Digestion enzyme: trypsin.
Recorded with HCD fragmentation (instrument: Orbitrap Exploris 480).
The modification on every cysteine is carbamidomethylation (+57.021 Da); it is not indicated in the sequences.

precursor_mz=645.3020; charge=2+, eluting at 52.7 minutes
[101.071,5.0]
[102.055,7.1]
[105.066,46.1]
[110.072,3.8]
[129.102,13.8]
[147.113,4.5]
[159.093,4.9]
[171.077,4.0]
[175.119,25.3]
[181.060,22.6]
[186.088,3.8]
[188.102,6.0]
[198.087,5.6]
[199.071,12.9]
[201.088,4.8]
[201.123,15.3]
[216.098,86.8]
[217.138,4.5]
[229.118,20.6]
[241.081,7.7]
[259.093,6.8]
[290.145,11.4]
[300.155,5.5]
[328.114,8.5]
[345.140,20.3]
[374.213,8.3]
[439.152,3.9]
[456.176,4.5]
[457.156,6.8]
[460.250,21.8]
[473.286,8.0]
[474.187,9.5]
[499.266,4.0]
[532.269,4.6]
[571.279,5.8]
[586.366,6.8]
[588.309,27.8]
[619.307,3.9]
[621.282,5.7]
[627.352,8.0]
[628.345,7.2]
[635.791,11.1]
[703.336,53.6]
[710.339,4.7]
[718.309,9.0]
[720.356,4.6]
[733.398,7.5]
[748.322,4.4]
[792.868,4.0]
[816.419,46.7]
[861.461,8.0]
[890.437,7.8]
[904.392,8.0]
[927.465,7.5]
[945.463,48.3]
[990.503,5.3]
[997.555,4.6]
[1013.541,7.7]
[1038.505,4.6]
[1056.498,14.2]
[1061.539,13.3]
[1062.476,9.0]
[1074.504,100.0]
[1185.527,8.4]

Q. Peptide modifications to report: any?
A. No reportable modification.

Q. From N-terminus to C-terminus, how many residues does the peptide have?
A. 11 amino acid residues.

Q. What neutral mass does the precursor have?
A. The value is 1288.589 Da, the product of (m/z − 1.00728) and 2.

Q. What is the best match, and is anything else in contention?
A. SQEELDQGLDR, secure

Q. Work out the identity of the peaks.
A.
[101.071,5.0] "imm(Q)"
[102.055,7.1] "imm(E)"
[105.066,46.1] "n/a"
[110.072,3.8] "n/a"
[129.102,13.8] "n/a"
[147.113,4.5] "n/a"
[159.093,4.9] "n/a"
[171.077,4.0] "n/a"
[175.119,25.3] "y1"
[181.060,22.6] "n/a"
[186.088,3.8] "internal QG"
[188.102,6.0] "a2"
[198.087,5.6] "b2-18"
[199.071,12.9] "b2-17"
[201.088,4.8] "n/a"
[201.123,15.3] "n/a"
[216.098,86.8] "b2"
[217.138,4.5] "n/a"
[229.118,20.6] "n/a"
[241.081,7.7] "internal EE-18"
[259.093,6.8] "internal EE"
[290.145,11.4] "y2"
[300.155,5.5] "n/a"
[328.114,8.5] "b3-17"
[345.140,20.3] "b3"
[374.213,8.3] "n/a"
[439.152,3.9] "n/a"
[456.176,4.5] "b4-18"
[457.156,6.8] "b4-17"
[460.250,21.8] "y4"
[473.286,8.0] "n/a"
[474.187,9.5] "b4"
[499.266,4.0] "n/a"
[532.269,4.6] "n/a"
[571.279,5.8] "y5-17"
[586.366,6.8] "n/a"
[588.309,27.8] "y5"
[619.307,3.9] "n/a"
[621.282,5.7] "n/a"
[627.352,8.0] "n/a"
[628.345,7.2] "n/a"
[635.791,11.1] "n/a"
[703.336,53.6] "y6"
[710.339,4.7] "n/a"
[718.309,9.0] "n/a"
[720.356,4.6] "n/a"
[733.398,7.5] "n/a"
[748.322,4.4] "n/a"
[792.868,4.0] "n/a"
[816.419,46.7] "y7"
[861.461,8.0] "n/a"
[890.437,7.8] "n/a"
[904.392,8.0] "n/a"
[927.465,7.5] "n/a"
[945.463,48.3] "y8"
[990.503,5.3] "n/a"
[997.555,4.6] "n/a"
[1013.541,7.7] "n/a"
[1038.505,4.6] "n/a"
[1056.498,14.2] "y9-18"
[1061.539,13.3] "n/a"
[1062.476,9.0] "n/a"
[1074.504,100.0] "y9"
[1185.527,8.4] "y10-17"
Likely also present: VEAEQM[+15.9949]IVQAR/2 at m/z 645.33, with 229.118 b2, 300.155 b3, 374.213 y3, 586.366 y5, 733.398 y6, 861.461 y7, 990.503 y8, 1061.539 y9